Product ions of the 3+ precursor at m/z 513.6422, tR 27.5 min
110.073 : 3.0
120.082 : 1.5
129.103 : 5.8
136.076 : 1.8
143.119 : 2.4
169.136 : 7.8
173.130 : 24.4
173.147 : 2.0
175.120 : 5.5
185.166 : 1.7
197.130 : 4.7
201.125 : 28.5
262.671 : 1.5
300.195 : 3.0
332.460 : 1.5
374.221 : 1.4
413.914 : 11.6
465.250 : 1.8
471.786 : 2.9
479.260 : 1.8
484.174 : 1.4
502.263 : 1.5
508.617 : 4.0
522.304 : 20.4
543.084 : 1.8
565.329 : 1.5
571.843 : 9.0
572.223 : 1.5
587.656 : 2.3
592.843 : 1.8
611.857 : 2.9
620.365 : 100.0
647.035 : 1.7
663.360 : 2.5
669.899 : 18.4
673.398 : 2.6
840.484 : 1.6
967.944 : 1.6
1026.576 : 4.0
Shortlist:
- SLVPVTGLLREAQR (prob. 99%)
PTMs: none; Formula: C67H119N21O20; Calculated mass: 1537.8940 Da; Precursor mass error: +7.0 ppm; Intensity explained: 83%; Bond coverage: 7 of 13; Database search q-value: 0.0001; Protein's organism: Acididesulfobacillus acetoxydans; Observed mass: 1537.905 Da
Interpreted peaks:
mz,ion
175.12,y1
374.22,y3
471.79,y8^2+
522.30,y9^2+
571.84,y10^2+
620.37,y11^2+
413.91,y11^3+
669.90,y12^2+
201.13,b2
300.20,b3
1026.58,y9-NH3
611.86,y11-NH3^2+
173.13,a2
169.14,int. VP-CO
197.13,int. VP

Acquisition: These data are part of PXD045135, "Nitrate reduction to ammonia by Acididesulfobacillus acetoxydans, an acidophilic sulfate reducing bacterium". Organism: Acididesulfobacillus acetoxydans. Recorded for this sample: strain: DSM 29876; material: cells; medium: anoxic basal medium with glycerol and yeast extract; time: mid-exponential phase; treatment: sulfate as electron acceptor (20 mM sulfate). Proteins were proteolysed with trypsin. The measurements used Orbitrap Exploris 480 as the mass spectrometer and HCD for fragmentation.